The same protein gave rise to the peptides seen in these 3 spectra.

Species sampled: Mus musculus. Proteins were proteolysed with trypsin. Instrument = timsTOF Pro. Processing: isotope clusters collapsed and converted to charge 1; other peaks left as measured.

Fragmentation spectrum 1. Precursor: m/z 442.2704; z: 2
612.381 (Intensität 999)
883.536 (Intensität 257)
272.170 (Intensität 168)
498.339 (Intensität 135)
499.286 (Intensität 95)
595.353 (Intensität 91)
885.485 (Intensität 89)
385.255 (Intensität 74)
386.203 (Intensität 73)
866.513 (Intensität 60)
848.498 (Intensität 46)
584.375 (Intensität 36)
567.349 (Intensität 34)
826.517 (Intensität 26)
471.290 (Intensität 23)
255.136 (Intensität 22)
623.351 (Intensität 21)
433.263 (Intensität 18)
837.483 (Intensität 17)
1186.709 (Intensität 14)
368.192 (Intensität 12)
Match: GK[+86.0368]NLLPR 90%
Fragment annotation:
612.381 (Intensität 999) <none>
883.536 (Intensität 257) <precursor>
272.170 (Intensität 168) <y2>
498.339 (Intensität 135) <y4>
499.286 (Intensität 95) <b4>
595.353 (Intensität 91) <none>
885.485 (Intensität 89) <none>
385.255 (Intensität 74) <y3>
386.203 (Intensität 73) <b3>
866.513 (Intensität 60) <none>
848.498 (Intensität 46) <none>
584.375 (Intensität 36) <none>
567.349 (Intensität 34) <none>
826.517 (Intensität 26) <y6>
471.290 (Intensität 23) <a4>
255.136 (Intensität 22) <b2-NH3>
623.351 (Intensität 21) <none>
433.263 (Intensität 18) <precursor-H2O^2>
837.483 (Intensität 17) <none>
1186.709 (Intensität 14) <none>
368.192 (Intensität 12) <b3-H2O>

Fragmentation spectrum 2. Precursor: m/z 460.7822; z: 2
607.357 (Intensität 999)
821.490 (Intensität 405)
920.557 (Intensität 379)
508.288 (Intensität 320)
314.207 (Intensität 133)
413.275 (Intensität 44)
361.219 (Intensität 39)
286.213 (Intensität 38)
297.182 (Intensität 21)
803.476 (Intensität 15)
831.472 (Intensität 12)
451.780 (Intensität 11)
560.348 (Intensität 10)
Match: VK[+86.0368]VFSVR 90%
Fragment annotation:
607.357 (Intensität 999) <y5>
821.490 (Intensität 405) <y6>
920.557 (Intensität 379) <precursor>
508.288 (Intensität 320) <y4>
314.207 (Intensität 133) <b2>
413.275 (Intensität 44) <b3>
361.219 (Intensität 39) <y3>
286.213 (Intensität 38) <a2>
297.182 (Intensität 21) <b2-NH3>
803.476 (Intensität 15) <y6-H2O>
831.472 (Intensität 12) <none>
451.780 (Intensität 11) <precursor-H2O^2>
560.348 (Intensität 10) <b4>

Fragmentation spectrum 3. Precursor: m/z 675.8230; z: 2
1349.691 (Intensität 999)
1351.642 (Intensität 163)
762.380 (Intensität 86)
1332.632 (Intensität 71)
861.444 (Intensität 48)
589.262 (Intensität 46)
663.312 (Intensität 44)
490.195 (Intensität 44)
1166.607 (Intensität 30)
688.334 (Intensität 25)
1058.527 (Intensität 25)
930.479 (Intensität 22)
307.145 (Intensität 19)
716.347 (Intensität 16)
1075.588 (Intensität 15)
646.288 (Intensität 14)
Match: C[+57.0215]DK[+86.0368]VVQDLC[+57.0215]K 90%
Fragment annotation:
1349.691 (Intensität 999) <none>
1351.642 (Intensität 163) <none>
762.380 (Intensität 86) <y6>
1332.632 (Intensität 71) <none>
861.444 (Intensität 48) <y7>
589.262 (Intensität 46) <b4>
663.312 (Intensität 44) <y5>
490.195 (Intensität 44) <b3>
1166.607 (Intensität 30) <none>
688.334 (Intensität 25) <b5>
1058.527 (Intensität 25) <none>
930.479 (Intensität 22) <none>
307.145 (Intensität 19) <y2>
716.347 (Intensität 16) <none>
1075.588 (Intensität 15) <y8>
646.288 (Intensität 14) <y5-NH3>

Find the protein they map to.
Electron transfer flavoprotein subunit alpha, mitochondrial (Etfa, Q99LC5).

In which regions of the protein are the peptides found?
CDKVVQDLCK (60-69), GKNLLPR (116-122), VKVFSVR (163-169).

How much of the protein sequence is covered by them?
24 of 333 residues (7%).